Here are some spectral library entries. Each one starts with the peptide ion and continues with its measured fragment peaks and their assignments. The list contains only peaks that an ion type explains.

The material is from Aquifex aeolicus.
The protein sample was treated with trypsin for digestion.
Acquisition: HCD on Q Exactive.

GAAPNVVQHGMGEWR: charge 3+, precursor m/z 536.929
BEGIN PEAKS
175.119 / 19 = y1,
186.123 / 17 = int NV-CO,
200.103 / 30 = b3,
212.103 / 85 = int PN,
214.119 / 21 = int NV,
311.171 / 70 = int PNV,
361.198 / 62 = y2,
410.240 / 16 = int PNVV,
436.696 / 38 = y7²⁺,
470.563 / 93 = y12³⁺,
492.212 / 26 = y8-NH3²⁺,
547.259 / 27 = y4,
550.256 / 34 = y9²⁺,
599.793 / 44 = y10²⁺,
648.296 / 21 = y11-NH3²⁺,
656.814 / 82 = y11²⁺,
678.305 / 21 = y5,
705.340 / 84 = y12²⁺,
735.324 / 100 = y6,
872.383 / 81 = y7,
1000.442 / 69 = y8,
1099.512 / 44 = y9
END PEAKS
Confidence: firm, 99%

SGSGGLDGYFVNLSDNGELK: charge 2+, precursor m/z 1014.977
BEGIN PEAKS
171.113 / 13 = int GL,
228.133 / 8 = int NL,
260.197 / 17 = y2,
271.103 / 9 = b4-H2O,
328.125 / 24 = b5-H2O,
346.136 / 14 = b5,
414.201 / 8 = int NGEL,
430.190 / 10 = int NLSD,
431.226 / 26 = a6,
441.208 / 26 = b6-H2O,
446.261 / 11 = y4,
459.220 / 16 = b6,
556.236 / 16 = b7-H2O,
560.305 / 36 = y5,
574.247 / 16 = b7,
675.332 / 22 = y6,
762.362 / 62 = y7,
766.341 / 11 = a9,
776.318 / 23 = b9-H2O,
794.334 / 11 = b9,
875.449 / 35 = y8,
923.385 / 11 = b10-H2O,
941.403 / 9 = b10,
972.471 / 13 = y9-NH3,
989.488 / 98 = y9,
1088.557 / 64 = y10,
1218.606 / 10 = y11-NH3,
1235.625 / 100 = y11,
1398.692 / 24 = y12,
1455.712 / 49 = y13,
1570.741 / 53 = y14
END PEAKS
Confidence: firm, 99%

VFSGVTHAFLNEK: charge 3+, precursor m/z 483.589
BEGIN PEAKS
207.113 / 10 = int FS-CO,
219.149 / 100 = a2,
235.107 / 8 = int FS,
239.113 / 13 = int TH,
244.129 / 11 = int SGV,
247.144 / 19 = b2,
258.144 / 19 = y2-H2O,
274.118 / 10 = int FSG-H2O,
276.155 / 14 = y2,
292.129 / 7 = int FSG,
310.151 / 7 = int THA,
345.176 / 9 = int SGVT,
373.171 / 8 = y3-NH3,
390.198 / 18 = y3,
429.727 / 29 = y7²⁺,
480.251 / 33 = y8²⁺,
503.282 / 15 = y4,
558.296 / 22 = y10²⁺,
592.807 / 10 = y11-H2O²⁺,
601.811 / 79 = y11²⁺,
650.350 / 30 = y5,
666.339 / 12 = y12-H2O²⁺,
675.346 / 32 = y12²⁺,
721.388 / 55 = y6,
858.447 / 38 = y7,
959.493 / 39 = y8
END PEAKS
Confidence: firm, 99%